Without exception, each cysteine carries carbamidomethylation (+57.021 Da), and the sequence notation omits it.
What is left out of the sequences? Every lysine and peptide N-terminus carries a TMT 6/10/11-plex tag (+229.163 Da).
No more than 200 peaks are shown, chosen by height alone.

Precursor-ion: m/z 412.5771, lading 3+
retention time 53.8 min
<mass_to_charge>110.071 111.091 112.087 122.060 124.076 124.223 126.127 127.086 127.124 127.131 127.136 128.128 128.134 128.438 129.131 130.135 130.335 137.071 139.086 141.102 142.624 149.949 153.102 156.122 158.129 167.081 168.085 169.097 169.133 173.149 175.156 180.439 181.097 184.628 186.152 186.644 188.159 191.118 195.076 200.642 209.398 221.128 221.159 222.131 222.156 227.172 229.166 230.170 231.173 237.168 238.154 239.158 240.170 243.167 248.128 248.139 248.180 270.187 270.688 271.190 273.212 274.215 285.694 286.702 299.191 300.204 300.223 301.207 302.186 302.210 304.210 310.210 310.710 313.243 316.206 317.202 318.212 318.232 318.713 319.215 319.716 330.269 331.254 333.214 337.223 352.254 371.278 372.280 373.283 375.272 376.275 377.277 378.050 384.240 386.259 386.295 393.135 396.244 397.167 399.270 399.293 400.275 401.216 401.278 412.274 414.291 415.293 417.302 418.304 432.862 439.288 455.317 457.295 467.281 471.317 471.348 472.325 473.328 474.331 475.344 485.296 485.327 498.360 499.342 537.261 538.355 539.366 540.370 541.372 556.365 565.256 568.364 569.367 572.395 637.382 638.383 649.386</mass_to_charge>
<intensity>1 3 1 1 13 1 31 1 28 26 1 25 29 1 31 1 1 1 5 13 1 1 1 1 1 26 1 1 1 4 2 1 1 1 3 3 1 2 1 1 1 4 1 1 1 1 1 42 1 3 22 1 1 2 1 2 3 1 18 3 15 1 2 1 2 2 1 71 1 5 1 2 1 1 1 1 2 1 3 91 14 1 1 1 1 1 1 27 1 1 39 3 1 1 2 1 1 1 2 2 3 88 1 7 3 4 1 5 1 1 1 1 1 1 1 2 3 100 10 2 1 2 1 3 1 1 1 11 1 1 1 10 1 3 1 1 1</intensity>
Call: AVVS(+79.97)PPK, probable
Modifications: phosphorylation on S4
Chemical formula: C48[13C]8H97N10[15N]2O16P
Cleavages seen: 6 of 6
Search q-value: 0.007
Observed mass: 1234.709 Da
Ions assigned:
- 126.127: reporter ion
- 127.124: reporter ion
- 127.131: reporter ion
- 127.136: reporter ion
- 128.128: reporter ion
- 128.134: reporter ion
- 129.131: reporter ion
- 130.135: reporter ion
- 230.170: tag ion
- 231.173: tag ion isotope
- 237.168: y2++
- 273.212: a1+
- 274.215: a1+ isotope
- 285.694: y3++
- 301.207: b1+
- 302.210: b1+ isotope
- 372.280: a2+
- 373.283: a2+ isotope
- 376.275: y1+
- 377.277: y1+ isotope
- 400.275: b2+
- 401.278: b2+ isotope
- 455.317: y2-H2O+
- 471.348: a3+
- 473.328: y2+
- 474.331: y2+ isotope
- 499.342: b3+
- 568.364: b4-H3PO4+
- 569.367: b4-H3PO4+ isotope

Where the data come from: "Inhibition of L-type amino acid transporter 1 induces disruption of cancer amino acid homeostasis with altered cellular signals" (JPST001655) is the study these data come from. The specimen is from Homo sapiens. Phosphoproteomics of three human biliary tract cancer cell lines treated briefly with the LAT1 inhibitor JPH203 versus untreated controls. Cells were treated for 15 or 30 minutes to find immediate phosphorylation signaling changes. Sample conditions: material: biliary tract cancer cells; strain: KKU-100; time: 15 min; extract: Fe(III)-IMAC phosphopeptide enrichment. The digesting enzyme was trypsin. Instrument used: Q Exactive.